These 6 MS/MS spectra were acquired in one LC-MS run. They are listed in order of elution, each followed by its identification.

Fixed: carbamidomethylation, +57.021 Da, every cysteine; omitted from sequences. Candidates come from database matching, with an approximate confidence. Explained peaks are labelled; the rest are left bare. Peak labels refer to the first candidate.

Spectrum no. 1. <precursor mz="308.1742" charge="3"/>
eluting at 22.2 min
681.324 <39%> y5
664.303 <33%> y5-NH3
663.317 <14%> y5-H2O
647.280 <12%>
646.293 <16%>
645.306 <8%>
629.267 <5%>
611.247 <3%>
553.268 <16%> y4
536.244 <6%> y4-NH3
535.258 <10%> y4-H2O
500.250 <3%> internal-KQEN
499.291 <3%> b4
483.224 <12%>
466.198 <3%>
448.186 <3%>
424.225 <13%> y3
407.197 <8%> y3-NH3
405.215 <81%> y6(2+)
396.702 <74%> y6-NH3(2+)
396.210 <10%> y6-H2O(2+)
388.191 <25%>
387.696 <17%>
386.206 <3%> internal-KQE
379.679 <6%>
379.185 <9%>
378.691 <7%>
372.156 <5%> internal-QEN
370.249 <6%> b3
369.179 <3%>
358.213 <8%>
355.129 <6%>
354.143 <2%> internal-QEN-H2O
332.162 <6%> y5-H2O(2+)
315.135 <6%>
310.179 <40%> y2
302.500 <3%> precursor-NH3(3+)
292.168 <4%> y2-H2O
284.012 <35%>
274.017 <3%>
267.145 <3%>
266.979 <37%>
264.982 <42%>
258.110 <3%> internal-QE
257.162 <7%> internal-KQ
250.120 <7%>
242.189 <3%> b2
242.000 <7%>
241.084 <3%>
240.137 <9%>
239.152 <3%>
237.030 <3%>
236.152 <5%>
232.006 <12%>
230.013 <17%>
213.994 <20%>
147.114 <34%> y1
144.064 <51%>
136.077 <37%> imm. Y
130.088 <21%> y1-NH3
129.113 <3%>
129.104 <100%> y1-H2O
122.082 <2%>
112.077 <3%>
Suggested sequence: LKQENYK
Confidence: firm, 99%

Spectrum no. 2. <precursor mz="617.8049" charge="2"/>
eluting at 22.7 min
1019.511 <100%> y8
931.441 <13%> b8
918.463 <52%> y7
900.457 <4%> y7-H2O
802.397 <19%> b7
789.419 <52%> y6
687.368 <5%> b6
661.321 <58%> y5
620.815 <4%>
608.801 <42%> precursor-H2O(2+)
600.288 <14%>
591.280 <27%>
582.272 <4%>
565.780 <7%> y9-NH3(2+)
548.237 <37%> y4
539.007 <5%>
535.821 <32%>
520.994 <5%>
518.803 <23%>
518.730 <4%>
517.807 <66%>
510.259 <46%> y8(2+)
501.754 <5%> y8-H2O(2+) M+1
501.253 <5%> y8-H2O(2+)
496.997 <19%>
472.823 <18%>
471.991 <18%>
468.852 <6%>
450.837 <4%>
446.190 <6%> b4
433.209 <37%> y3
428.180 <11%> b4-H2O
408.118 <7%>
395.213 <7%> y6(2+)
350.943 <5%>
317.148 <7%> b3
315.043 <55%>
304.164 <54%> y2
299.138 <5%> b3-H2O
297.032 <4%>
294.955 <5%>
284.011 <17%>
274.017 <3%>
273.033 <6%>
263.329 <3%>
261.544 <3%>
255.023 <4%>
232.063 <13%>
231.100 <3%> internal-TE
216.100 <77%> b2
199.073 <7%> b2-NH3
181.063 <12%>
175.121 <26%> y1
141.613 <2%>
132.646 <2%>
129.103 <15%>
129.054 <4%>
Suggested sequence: SQTEKLDEER
Confidence: firm, 99%

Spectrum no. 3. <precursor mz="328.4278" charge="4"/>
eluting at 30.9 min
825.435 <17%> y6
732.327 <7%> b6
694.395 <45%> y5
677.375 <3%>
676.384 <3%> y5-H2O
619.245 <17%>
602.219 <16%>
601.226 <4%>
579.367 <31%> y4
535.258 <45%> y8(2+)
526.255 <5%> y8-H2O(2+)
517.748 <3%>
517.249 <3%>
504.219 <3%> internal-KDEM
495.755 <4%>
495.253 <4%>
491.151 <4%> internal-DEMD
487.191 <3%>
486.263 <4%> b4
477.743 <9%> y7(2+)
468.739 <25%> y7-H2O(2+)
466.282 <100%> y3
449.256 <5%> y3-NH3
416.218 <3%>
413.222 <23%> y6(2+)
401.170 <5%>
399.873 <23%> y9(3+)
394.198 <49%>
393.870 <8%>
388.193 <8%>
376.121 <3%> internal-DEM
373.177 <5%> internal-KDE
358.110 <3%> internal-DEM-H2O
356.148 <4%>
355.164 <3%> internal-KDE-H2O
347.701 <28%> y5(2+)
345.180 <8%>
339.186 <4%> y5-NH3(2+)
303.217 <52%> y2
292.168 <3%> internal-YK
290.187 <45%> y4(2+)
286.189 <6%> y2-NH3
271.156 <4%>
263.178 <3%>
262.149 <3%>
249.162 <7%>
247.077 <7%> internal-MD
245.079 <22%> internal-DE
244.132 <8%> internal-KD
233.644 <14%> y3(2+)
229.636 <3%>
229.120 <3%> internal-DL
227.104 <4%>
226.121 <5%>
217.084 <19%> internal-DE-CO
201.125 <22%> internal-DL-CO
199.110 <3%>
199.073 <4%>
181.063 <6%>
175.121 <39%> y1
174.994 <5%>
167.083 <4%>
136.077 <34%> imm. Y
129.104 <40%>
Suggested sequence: LKDEMDLYKR
Confidence: firm, 99%

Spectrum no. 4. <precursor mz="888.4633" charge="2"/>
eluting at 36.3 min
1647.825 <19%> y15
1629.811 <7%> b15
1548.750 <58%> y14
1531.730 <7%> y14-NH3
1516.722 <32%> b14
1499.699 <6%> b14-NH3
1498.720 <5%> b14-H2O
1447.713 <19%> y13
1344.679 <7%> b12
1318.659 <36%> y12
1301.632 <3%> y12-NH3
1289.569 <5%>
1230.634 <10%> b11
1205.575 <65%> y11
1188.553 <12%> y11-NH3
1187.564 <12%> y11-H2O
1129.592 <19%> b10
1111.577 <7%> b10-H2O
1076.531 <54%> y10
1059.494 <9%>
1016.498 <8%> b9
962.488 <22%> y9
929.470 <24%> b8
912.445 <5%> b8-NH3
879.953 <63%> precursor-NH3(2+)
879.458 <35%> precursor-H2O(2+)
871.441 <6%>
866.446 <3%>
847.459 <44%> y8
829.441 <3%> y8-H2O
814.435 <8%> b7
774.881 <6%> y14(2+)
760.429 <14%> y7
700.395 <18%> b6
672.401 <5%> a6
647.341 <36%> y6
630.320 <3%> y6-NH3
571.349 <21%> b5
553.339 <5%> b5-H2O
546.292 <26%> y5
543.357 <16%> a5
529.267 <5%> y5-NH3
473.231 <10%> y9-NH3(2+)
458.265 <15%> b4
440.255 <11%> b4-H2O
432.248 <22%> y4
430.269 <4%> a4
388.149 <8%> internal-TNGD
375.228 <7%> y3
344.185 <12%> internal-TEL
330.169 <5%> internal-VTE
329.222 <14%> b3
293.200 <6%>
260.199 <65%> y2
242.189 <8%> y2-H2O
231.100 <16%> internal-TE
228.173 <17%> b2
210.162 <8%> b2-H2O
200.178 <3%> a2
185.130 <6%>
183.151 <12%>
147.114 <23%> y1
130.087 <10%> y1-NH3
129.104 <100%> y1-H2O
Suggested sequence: KVTELENDSLTNGDLK
Confidence: firm, 99%

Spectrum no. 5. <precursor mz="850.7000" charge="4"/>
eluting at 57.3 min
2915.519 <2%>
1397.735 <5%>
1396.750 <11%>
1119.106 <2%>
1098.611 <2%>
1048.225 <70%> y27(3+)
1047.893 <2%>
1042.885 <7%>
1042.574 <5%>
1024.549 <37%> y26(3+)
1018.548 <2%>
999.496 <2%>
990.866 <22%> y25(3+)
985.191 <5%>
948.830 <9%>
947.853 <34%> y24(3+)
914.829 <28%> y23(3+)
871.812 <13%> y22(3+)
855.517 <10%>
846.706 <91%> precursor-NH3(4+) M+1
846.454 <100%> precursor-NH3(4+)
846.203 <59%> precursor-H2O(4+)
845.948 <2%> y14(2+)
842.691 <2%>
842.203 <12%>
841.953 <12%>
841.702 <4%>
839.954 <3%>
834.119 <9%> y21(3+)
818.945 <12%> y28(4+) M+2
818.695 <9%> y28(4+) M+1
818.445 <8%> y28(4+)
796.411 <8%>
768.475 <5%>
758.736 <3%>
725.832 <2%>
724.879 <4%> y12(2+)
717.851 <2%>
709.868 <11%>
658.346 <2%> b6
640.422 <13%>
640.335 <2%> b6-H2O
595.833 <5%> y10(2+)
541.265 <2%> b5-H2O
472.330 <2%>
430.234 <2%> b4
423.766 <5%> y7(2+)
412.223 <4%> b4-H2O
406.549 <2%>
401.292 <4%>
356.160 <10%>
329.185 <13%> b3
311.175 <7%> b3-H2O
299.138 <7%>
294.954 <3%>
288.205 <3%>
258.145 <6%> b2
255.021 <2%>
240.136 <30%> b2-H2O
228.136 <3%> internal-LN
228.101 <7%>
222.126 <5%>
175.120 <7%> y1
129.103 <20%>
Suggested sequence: EKATEVELLNARVQQLEEENTELRTTVTR
Confidence: good, 90%

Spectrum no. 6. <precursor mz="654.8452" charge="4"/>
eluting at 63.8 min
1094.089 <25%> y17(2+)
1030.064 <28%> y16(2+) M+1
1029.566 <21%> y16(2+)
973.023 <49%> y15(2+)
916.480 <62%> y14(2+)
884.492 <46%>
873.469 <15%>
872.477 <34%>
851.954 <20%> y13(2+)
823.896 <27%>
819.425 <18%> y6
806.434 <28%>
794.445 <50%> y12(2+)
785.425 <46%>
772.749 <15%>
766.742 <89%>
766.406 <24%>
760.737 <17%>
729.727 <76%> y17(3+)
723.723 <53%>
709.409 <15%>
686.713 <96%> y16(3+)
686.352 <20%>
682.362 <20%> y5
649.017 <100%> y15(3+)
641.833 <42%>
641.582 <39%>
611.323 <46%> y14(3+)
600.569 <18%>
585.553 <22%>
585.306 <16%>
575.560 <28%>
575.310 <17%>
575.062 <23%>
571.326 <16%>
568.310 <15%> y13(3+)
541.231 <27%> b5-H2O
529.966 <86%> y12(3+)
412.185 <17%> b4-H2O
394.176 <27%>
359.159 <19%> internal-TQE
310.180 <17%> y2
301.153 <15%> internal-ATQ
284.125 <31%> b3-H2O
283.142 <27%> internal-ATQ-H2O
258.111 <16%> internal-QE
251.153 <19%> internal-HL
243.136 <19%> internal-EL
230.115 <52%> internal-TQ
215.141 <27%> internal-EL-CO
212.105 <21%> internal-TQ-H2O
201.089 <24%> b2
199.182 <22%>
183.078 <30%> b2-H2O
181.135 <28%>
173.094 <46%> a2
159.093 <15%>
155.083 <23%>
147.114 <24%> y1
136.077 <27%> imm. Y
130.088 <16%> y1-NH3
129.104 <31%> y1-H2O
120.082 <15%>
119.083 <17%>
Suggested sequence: EATQELIEDLRKELEHLQMYK
Confidence: firm, 99%

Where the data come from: Taxon: Homo sapiens. The protease here was trypsin. Method used for fragmentation: HCD.